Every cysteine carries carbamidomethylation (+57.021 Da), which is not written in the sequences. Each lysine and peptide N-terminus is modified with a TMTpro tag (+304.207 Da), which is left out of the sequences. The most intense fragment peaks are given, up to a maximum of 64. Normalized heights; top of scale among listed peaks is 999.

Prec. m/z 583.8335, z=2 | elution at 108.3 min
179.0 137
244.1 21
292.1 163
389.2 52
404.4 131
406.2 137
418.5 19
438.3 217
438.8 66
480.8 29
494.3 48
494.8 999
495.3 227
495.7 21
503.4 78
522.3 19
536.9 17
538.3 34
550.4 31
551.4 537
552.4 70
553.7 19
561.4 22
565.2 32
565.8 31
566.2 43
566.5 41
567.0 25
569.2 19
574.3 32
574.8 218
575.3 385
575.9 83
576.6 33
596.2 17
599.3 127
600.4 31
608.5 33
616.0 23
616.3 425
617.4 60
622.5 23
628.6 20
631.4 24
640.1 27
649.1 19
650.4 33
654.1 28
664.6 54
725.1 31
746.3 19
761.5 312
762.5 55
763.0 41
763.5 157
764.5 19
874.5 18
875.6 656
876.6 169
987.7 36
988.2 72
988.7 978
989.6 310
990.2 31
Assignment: VFPLNLC (0.98)
Mods: only the fixed ones
Theoretical neutral mass: 1165.6490 Da
Precursor mass error: +2.9 ppm
Share of listed intensity explained: 60%
Bonds covered: 5 of 6
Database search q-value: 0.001
Peptide ends: one end was not made by the enzyme
Labelled peaks:
179.0 y1
292.1 y2
389.2 y3-NH3
404.4 b1
406.2 y3
551.4 b2
552.4 b2 M+1
574.8 precursor-H2O++
599.3 y5-NH3
600.4 y5-NH3 M+1
616.3 y5
617.4 y5 M+1
631.4 b3-NH3
761.5 b4
762.5 b4 M+1
763.5 y6
764.5 y6 M+1
875.6 b5
876.6 b5 M+1
988.7 b6
989.6 b6 M+1

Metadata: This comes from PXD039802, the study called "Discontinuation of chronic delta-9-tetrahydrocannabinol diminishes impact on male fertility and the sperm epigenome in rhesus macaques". The biological source of the sample is Macaca mulatta. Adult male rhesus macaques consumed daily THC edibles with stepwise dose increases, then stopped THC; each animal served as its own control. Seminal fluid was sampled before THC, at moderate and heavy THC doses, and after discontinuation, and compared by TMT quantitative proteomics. Enzymatic digestion was performed using trypsin. The measurements were made on Orbitrap Fusion. Expect fragment mass errors of up to 0.5 m/z.